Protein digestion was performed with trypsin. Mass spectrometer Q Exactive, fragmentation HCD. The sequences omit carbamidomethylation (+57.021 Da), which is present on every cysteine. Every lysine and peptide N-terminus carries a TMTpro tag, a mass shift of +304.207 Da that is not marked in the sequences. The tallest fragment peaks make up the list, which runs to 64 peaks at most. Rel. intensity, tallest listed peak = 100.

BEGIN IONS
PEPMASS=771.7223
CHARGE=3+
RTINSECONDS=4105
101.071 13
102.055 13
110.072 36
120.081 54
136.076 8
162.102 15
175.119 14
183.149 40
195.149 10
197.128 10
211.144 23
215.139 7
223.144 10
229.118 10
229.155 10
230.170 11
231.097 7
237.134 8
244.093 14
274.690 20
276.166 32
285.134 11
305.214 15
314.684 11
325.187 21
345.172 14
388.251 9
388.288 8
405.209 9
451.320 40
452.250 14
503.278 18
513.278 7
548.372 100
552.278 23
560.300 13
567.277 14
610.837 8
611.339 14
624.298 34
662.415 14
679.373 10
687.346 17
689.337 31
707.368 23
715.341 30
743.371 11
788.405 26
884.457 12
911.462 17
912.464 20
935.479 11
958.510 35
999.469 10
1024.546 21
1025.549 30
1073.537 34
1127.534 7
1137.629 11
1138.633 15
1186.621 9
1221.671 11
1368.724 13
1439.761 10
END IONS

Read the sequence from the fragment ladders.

The neutral mass calculated from the precursor m/z 771.7223 and charge 3+ is 2312.145 Da.

The y ladder begins at 19.018 (water plus a proton) and is read from the C-terminus:
y1 175.119: +156.101 = R
y2 276.166: +101.047 = T
y3 405.209: +129.043 = E
y4 552.278: +147.069 = F
y5 689.337: +137.059 = H
y6 788.405: +99.068 = V
y8 958.510: +170.105 = perhaps A + V, or G + L/I (order unknown)
y9 1073.537: +115.027 = D
y10 1186.621: +113.084 = L/I
Delta (MH+ - last y): 1126.53 = an unread stretch

Reading the b ions from the N-terminus, with a proton (1.007) as the start:
b1 452.250: +451.243 = M(+15.99) with the terminal +304.21
b2 567.277: +115.027 = perhaps D
b3 624.298: +57.021 = G
b5 884.457: +260.159 = perhaps F + L/I (order unknown)
b6 999.469: +115.012 = D
b7 1127.534: +128.065 = Q

Putting the steps together: M(+15.99)[gap 115.027]G[gap 260.159]DQLD[gap 170.105]VHFETR. This is not a full sequence. Leu and Ile weigh the same, so both are written L.

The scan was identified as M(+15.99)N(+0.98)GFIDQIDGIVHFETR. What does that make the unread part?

N(+0.98) accounts for the 115.027 gap (calc. 115.027).
FI accounts for the 260.159 gap (calc. 260.152).
GI accounts for the 170.105 gap (calc. 170.106).
The peptide's calculated mass is 2312.143 Da.

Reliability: secure
Ions assigned: 101.071 Imm-Q, 102.055 Imm-E, 110.072 Imm-H, 120.081 Imm-F, 175.119 y1, 276.166 y2, 305.214 intact tag, 345.172 y5 2+, 405.209 y3, 452.250 b1, 503.278 b2-CH4SO, 552.278 y4, 560.300 b3-CH4SO, 567.277 b2, 624.298 b3, 689.337 y5, 707.368 b4-CH4SO, 788.405 y6, 884.457 b5, 935.479 b6-CH4SO, 958.510 y8, 999.469 b6, 1073.537 y9, 1127.534 b7, 1186.621 y10